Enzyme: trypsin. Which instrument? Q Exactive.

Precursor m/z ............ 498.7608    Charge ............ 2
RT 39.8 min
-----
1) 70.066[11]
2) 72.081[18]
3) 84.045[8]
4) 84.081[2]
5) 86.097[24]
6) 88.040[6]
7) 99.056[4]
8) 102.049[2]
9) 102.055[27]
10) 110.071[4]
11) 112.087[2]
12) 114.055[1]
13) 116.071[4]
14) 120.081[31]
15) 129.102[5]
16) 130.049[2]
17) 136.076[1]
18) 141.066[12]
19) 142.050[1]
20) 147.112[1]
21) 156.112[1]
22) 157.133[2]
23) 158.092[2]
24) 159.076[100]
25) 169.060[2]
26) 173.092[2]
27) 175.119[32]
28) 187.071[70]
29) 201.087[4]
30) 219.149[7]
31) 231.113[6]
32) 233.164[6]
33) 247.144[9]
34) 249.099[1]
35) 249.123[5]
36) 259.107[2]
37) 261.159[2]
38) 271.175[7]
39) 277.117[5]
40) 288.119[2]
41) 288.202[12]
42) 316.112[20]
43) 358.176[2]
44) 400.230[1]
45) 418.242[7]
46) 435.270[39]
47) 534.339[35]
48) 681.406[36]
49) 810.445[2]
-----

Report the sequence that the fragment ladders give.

For the precursor at m/z 498.7608 in charge state 2+, the neutral mass is 995.507 Da.

y ladder (C-terminus first), start = water + proton (19.018):
y1 175.119: +156.101 = R
y2 288.202: +113.083 = L/I
y3 435.270: +147.068 = F
y4 534.339: +99.069 = V
y5 681.406: +147.067 = F
y6 810.445: +129.039 = E
The whole peptide (MH+) lies 186.07 above the last y ion, matching a mass that would fit W, or A + D, or E + G

Reading from the N-terminal end, the b series starts at a proton (1.007):
b ion 187.071: +186.064 = a mass that would fit W, or A + D, or E + G
b ion 316.112: +129.041 = E

The steps fix {186.064}EFVFLR, where a mass stands for residues that they leave open. Any L could be I.

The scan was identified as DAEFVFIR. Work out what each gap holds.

186.064 = DA (calculated 186.064)
Calculated mass 995.508 Da; observed 995.507 Da.

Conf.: 99%
Explained peaks: [(175.119, "y1"), (288.202, "y2"), (435.270, "y3"), (534.339, "y4"), (681.406, "y5"), (810.445, "y6"), (187.071, "b2"), (316.112, "b3"), (158.092, "y1-NH3"), (271.175, "y2-NH3"), (418.242, "y3-NH3"), (169.060, "b2-H2O"), (88.040, "a1"), (159.076, "a2"), (288.119, "a3"), (173.092, "int(AE-CO)"), (201.087, "int(AE)"), (219.149, "int(FV-CO)"), (233.164, "int(FI-CO)"), (247.144, "int(FV)"), (249.123, "int(EF-CO)"), (259.107, "int(EF-H2O)"), (261.159, "int(FI)"), (277.117, "int(EF)"), (72.081, "imm. V"), (84.045, "imm. E-H2O"), (86.097, "imm. L/I"), (102.055, "imm. E"), (112.087, "imm. R-NH3"), (120.081, "imm. F")]